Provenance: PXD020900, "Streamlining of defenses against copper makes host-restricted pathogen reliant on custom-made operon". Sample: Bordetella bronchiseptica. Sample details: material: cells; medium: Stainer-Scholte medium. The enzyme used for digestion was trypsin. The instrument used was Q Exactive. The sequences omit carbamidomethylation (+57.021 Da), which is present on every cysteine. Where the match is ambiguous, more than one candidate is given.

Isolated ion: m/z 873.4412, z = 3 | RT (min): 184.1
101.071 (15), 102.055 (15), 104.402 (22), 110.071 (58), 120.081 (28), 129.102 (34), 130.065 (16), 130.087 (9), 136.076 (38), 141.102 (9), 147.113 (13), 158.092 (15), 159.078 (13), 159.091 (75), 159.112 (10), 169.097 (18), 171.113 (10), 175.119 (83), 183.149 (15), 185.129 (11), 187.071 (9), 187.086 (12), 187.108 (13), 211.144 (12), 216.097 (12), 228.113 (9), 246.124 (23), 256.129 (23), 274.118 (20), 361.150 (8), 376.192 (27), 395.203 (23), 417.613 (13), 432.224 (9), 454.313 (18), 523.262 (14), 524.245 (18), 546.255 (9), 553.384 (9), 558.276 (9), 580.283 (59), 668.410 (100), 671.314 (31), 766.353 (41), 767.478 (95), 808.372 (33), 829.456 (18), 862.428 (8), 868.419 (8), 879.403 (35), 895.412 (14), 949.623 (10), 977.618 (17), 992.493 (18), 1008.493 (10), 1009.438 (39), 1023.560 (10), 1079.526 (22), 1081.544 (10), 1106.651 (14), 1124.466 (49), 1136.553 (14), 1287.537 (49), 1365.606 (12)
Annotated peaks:
y1: 175.119
y3: 395.203
y4: 524.245
y5: 671.314
y6: 808.372
y7: 879.403
y8: 992.493
y9: 1079.526
y10: 1136.553
y12: 1365.606
b4: 454.313
b5: 553.384
b6: 668.410
b7: 767.478
b9: 977.618
b10: 1106.651
y1-17: 158.092
a9: 949.623
int. EG-28: 159.078
int. PI-28: 183.149
int. AL: 185.129
int. EG: 187.071
int. PI: 211.144
E immonium: 102.055
H immonium: 110.071
F immonium: 120.081
Y immonium: 136.076
Candidates, best first:
- RALIVDVPIEM[Oxidation]DNGSIAHFEGYR | 0.99
Modified residues: oxidation on M11
Molecular formula: C115H180N32O36S
Theoretical neutral mass: 2617.2959 Da
Precursor mass error: +2.3 ppm
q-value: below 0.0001
Protein's organism: Bordetella bronchiseptica
Another precursor seems to contribute: VSSWYDNEWGFSNR, 2+, precursor 873.88. Ions: b2 187.108, y3 376.192, y4 523.262, y5 580.283, y9 1124.466, y10 1287.537